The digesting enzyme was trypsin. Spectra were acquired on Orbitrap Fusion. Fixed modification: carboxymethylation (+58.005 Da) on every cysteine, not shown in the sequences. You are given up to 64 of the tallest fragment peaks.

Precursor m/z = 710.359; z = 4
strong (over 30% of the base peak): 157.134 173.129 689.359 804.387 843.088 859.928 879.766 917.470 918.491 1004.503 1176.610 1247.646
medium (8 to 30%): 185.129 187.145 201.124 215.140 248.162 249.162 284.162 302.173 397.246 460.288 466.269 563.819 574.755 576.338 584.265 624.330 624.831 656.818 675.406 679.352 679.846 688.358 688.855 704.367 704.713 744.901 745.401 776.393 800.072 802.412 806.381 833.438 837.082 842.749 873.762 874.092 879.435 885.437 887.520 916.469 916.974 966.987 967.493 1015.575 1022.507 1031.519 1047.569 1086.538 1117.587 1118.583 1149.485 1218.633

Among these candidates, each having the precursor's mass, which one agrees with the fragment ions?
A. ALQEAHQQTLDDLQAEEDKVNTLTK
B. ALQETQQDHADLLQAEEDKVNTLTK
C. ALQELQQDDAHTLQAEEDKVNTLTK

The answer is A. The b and y ions that match come to 16 for A, 12 for B and 12 for C.

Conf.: 99%
Peak annotations:
248.162 → y2
576.338 → y5
675.406 → y6
1047.569 → y9
1176.610 → y10
1247.646 → y11
624.330 → y11(2+)
688.358 → y12(2+)
744.901 → y13(2+)
802.412 → y14(2+)
859.928 → y15(2+)
916.469 → y16(2+)
966.987 → y17(2+)
842.749 → y22(3+)
885.437 → y23(3+)
185.129 → b2
679.352 → y12-H2O(2+)
679.846 → y12-NH3(2+)
1022.507 → y18-NH3(2+)
1086.538 → y19-NH3(2+)
157.134 → a2
624.831 → y11(2+) iso1
688.855 → y12(2+) iso1
745.401 → y13(2+) iso1
843.088 → y22(3+) iso1
916.974 → y16(2+) iso1
967.493 → y17(2+) iso1